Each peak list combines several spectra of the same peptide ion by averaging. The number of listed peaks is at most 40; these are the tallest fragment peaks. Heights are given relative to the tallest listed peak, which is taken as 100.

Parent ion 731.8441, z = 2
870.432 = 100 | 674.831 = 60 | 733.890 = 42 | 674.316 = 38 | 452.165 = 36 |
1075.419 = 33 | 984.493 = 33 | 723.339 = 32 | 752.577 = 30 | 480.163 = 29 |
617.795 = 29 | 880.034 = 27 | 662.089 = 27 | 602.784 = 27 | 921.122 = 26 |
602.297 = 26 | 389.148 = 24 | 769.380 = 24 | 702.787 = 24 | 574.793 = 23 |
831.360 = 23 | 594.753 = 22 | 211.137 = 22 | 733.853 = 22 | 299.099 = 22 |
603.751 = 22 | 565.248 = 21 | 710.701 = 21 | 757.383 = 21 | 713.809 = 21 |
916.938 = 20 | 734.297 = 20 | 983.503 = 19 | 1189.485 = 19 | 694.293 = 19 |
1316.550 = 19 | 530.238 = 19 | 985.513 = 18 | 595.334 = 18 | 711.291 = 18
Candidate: DGSGYITHDELQK (confidence 0.99)
Molecular formula: C62H95N17O24
Matched intensity: 40%
Ions assigned: 299.099 b4-H2O, 452.165 a5, 480.163 b5, 594.753 b11²⁺, 602.297 y10²⁺, 674.316 y12²⁺, 694.293 b7, 723.339 precursor-NH3²⁺, 769.380 y6, 831.360 b8, 870.432 y7, 983.503 y8, 1075.419 b10, 1316.550 b12

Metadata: Sample organism: Zea mays. Note that fragmentation was by CID.